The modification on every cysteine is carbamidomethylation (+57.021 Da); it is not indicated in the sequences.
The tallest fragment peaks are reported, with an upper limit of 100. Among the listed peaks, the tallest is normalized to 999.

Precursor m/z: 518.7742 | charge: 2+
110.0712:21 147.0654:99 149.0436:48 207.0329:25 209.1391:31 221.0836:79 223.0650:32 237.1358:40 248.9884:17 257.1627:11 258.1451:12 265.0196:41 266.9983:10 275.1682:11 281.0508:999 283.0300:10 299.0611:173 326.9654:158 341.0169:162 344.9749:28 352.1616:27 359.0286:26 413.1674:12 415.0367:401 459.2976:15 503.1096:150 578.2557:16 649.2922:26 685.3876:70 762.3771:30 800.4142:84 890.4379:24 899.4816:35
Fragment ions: 110.0712: immonium H, 209.1391: a2, 237.1358: b2, 257.1627: y2-H2O, 258.1451: y2-NH3, 275.1682: y2, 352.1616: b3, 578.2557: b5, 649.2922: b6, 685.3876: y6, 762.3771: b7, 800.4142: y7, 890.4379: b8, 899.4816: y8
Possible sequences: {"HVDPEALQK": "very high"}
Mods: none | Molecular formula: C45H73N13O15 | Calculated mass: 1035.5349 Da | Mass error: -1.0 ppm | Bonds covered: 7 of 8 | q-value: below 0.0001 | Observed mass: 1035.534 Da | Order taken from the database: P4-E5

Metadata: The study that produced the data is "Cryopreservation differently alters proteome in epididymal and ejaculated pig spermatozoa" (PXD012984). organism=Sus scrofa domesticus. Conditions of this sample: material: spermatozoa. The digestion used trypsin. Instrument used: TripleTOF 5600.